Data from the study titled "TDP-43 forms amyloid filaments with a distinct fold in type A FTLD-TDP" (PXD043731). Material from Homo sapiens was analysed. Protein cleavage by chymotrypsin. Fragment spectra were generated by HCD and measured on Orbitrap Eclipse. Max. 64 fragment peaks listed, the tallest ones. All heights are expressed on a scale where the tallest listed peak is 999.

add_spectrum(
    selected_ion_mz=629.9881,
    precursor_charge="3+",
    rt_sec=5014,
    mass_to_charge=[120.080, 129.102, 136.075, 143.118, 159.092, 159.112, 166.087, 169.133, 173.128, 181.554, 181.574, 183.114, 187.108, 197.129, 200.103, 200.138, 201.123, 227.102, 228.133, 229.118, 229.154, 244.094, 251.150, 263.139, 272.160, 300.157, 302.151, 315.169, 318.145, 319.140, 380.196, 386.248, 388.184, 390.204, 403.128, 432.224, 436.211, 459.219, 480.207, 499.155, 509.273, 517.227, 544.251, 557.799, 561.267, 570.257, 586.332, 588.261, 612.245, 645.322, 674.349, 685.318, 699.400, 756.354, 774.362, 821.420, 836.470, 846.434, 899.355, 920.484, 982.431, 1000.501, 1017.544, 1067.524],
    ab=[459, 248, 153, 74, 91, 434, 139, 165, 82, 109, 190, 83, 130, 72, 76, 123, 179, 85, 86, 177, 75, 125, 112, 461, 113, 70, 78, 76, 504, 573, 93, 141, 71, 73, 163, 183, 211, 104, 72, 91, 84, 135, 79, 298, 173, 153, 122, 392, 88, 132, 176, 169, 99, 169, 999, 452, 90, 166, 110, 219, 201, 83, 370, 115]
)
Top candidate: SVAKGSDEPPVFLEIHY
Confidence: 0.99
Calculated mass: 1886.9414 Da; Mass error: +0.6 ppm; Intensity explained: 51%; Bonds covered: 10 of 16; Source protein: Cytosol aminopeptidase (LAP3, P28838); Taxon: Homo sapiens; Residues the ladder does not order: S1-V2, A3-D7, H16-Y17
Peak identities:
120.080 immonium F
136.075 immonium Y
159.112 a(2)
169.133 PV-CO internal
187.108 b(2)
197.129 PV internal
200.138 AK internal
227.102 EP internal
251.150 IH internal
319.140 y(2)
388.184 KGSD internal
390.204 FLE internal
432.224 y(3)
436.211 b(9)²⁺
509.273 y(8)²⁺
557.799 y(9)²⁺
561.267 y(4)
645.322 b(7)
674.349 y(5)
756.354 b(8)-H2O
774.362 b(8)
821.420 y(6)
920.484 y(7)
1017.544 y(8)